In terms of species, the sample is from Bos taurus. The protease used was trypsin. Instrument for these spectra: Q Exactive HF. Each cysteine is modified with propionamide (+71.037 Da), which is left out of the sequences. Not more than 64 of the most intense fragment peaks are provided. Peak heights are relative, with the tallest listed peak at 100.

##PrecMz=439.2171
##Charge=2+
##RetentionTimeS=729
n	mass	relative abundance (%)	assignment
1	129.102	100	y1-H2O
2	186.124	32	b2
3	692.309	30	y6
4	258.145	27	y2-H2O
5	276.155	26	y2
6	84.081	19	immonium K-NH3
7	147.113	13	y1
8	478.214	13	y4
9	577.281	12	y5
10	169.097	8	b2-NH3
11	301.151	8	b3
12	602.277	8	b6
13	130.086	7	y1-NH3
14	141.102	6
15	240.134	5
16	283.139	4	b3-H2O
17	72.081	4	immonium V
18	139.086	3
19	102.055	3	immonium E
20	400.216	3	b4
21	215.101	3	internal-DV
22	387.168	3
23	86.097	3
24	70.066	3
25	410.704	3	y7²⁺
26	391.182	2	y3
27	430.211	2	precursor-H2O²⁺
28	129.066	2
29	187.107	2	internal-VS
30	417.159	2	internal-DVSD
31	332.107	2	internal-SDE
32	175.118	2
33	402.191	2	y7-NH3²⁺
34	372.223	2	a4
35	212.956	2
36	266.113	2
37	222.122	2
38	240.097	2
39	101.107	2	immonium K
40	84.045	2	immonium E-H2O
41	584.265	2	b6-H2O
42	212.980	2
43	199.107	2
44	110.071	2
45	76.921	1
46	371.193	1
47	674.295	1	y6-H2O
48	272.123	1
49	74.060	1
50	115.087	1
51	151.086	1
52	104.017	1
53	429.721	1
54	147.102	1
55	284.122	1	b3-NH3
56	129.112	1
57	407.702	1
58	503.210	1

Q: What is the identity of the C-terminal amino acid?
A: Lysine (K).

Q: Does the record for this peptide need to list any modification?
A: The answer is no.

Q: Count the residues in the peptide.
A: Length: 8 residues.

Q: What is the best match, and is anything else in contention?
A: GKDVSDEK (99%)

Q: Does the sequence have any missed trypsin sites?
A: 1 left uncut: after K2.

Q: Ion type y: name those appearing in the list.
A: y1, y2, y3, y4, y5, y6 and y7.

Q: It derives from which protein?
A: Citrate synthase, mitochondrial (CS, Q29RK1), residues 320 to 327.